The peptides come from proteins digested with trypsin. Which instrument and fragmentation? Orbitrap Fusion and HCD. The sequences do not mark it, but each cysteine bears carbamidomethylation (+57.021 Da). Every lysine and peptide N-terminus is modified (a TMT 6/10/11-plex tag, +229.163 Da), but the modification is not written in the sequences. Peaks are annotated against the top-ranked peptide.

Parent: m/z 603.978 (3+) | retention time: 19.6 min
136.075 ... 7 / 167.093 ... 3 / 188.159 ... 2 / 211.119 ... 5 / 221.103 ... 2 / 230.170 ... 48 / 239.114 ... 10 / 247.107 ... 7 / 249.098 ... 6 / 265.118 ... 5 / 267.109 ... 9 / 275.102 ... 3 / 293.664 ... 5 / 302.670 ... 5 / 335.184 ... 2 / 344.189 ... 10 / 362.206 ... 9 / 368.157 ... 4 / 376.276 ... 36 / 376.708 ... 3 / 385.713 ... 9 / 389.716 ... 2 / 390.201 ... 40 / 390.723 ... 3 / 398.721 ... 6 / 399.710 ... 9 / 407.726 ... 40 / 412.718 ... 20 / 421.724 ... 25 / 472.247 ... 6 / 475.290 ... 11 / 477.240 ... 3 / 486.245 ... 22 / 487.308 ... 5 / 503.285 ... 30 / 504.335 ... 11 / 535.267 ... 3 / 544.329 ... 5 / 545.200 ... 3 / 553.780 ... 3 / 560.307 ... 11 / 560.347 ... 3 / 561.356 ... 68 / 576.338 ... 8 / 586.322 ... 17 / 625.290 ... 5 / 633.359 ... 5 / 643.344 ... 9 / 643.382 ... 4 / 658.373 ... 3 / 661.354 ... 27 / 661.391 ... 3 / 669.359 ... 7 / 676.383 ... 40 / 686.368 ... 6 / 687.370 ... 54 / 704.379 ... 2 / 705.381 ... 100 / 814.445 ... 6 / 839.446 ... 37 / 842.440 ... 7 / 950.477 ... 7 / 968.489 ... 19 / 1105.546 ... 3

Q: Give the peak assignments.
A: 376.276 [y1 +K], 504.335 [y2 +Q], 561.356 [y3 +G], 676.383 [y4 +D], 839.446 [y5 +Y], 968.489 [y6 +E], 1105.546 [y7 +H], 390.201 [b1 +C], 503.285 [b2 +L], 705.381 [b4 +TT], 842.440 [b5 +H], 421.724 [b5 2+], 486.245 [b6 2+ +E], 625.290 [b8 2+ +YD], 487.308 [y2-NH3], 544.329 [y3-NH3], 658.373 [y4-H2O], 950.477 [y6-H2O], 586.322 [b3-H2O], 687.370 [b4-H2O], 412.718 [b5-H2O 2+], 477.240 [b6-H2O 2+], 362.206 [a1], 475.290 [a2], 576.338 [a3], 814.445 [a5], 211.119 [TH-CO internal], 221.103 [TH-H2O internal], 239.114 [TH internal], 249.098 [HE-H2O internal], 267.109 [HE internal], 368.157 [THE internal], 545.200 [HEYD internal], 136.075 [immonium Y], 230.170 [intact tag]

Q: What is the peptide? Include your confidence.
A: CLTTHEYDGQK
Match probability: 99%

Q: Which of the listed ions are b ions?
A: b1, b2, b4, b5, b6 and b8.

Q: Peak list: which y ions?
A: y1, y2, y3, y4, y5, y6 and y7.

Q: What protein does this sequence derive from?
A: Flavin reductase (NADPH) (Blvrb, A0A8I5ZUN1), residues 188 to 198 (shared; other genes: 1).

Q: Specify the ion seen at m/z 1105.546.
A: What appears at m/z 1105.546 is y7, namely the last 7 residues (HEYDGQK), charge 1+.